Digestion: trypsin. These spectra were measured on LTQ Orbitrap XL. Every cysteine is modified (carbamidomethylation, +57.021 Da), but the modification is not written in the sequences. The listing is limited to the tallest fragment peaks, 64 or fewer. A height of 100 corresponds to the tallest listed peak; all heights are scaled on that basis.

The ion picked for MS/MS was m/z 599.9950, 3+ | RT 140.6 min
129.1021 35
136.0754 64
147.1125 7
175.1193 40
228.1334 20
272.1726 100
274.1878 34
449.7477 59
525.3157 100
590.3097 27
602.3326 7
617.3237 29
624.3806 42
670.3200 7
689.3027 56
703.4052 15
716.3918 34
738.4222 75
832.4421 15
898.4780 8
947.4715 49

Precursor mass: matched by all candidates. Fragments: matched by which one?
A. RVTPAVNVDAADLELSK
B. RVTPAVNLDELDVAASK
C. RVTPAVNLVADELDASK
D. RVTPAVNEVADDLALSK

Best fit: B
Ion matches (b and y): 4 for A, 8 for B, 5 for C and 5 for D.

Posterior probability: 0.99
Labelled peaks: 129.1021 = y1-H2O, 147.1125 = y1, 228.1334 = int. NL, 525.3157 = b5, 590.3097 = y6, 624.3806 = b6, 703.4052 = y7, 738.4222 = b7, 832.4421 = y8, 947.4715 = y9